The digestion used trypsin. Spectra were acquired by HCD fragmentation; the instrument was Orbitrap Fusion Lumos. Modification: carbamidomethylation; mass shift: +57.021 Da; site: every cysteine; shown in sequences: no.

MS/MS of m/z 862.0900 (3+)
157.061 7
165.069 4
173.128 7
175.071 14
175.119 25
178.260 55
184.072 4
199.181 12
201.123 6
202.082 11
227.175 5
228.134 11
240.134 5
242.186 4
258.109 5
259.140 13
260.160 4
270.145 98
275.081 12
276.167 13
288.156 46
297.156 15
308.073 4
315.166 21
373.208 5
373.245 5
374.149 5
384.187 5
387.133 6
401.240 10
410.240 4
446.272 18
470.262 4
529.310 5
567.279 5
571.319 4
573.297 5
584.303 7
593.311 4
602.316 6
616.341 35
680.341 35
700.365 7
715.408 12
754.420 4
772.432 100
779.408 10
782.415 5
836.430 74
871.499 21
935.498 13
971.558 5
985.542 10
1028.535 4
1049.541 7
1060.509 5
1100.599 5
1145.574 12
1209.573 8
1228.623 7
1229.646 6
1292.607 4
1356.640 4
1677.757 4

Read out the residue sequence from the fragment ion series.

From precursor m/z 862.0900 and charge 3+, the neutral mass comes to 2583.248 Da.

From the C-terminus, the y series, with water plus one proton (19.018) as its origin:
y1 175.119: +156.101 = R
y2 276.167: +101.048 = T
y4 446.272: +170.105 = a gap (could be A + V, or G + L/I, in either order)
y5 593.311: +147.039 = M(+15.99)
y6 680.341: +87.030 = S
y7 779.408: +99.067 = V
y8 836.430: +57.022 = G
y9 935.498: +99.068 = V
y10 1049.541: +114.043 = N
y11 1209.573: +160.032 = C(+57.02)
Last y -> MH+ (whole peptide): 1374.68 = a gap, left open

The b series is read from the N-terminus and starts from a proton (1.007):
b2 175.071: +174.064 = maybe S + S
b3 288.156: +113.085 = L/I
b4 401.240: +113.084 = L/I
b6 602.316: +201.076 = a gap (could be N + S, in either order)
b 971.558: +369.242 = a gap, left open
b 1100.599: +129.041 = E

Joining the ladders at b 1100.599 and y 1209.573: 275.09 = a gap (could be M(+15.99) + Q, in either order)

Combined: <gap 174.064>LL<gap 201.076><gap 369.242>E<gap 275.09>CNVGVSM[Oxidation]<gap 170.105>TR. These steps give only the mass of each gap. Leu and Ile weigh the same, so both are written L.

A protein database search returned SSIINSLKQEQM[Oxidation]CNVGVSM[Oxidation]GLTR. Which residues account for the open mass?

174.064 Da is SS, whose residues add up to 174.064.
201.076 Da is NS, whose residues add up to 201.075.
369.242 Da is LKQ, whose residues add up to 369.238.
275.09 Da is QM[Oxidation], whose residues add up to 275.094.
170.105 Da is GL, whose residues add up to 170.106.
Calculated mass 2583.245 Da; observed 2583.248 Da.

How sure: confident
Labelled peaks: 157.06 b2-18, 173.13 int SI-28, 175.07 b2, 175.12 y1, 184.07 int NS-18, 199.18 int II-28, 201.12 int SI, 202.08 int NS, 227.18 int II, 228.13 int IN, 242.19 int LK, 258.11 int QE, 259.14 y2-17, 260.16 a3, 270.15 b3-18, 275.08 int CN, 276.17 y2, 288.16 b3, 297.16 y5^2+, 308.07 int M[Oxidation]C, 315.17 int INS, 373.25 a4, 374.15 int CNV, 401.24 b4, 446.27 y4, 529.31 y5-64, 584.30 b6-18, 593.31 y5, 602.32 b6, 616.34 y6-64, 680.34 y6, 715.41 y7-64, 772.43 y8-64, 779.41 y7, 836.43 y8, 871.50 y9-64, 935.50 y9, 971.56 b9, 985.54 y10-64, 1049.54 y10, 1100.60 b10, 1145.57 y11-64, 1209.57 y11, 1292.61 y12-64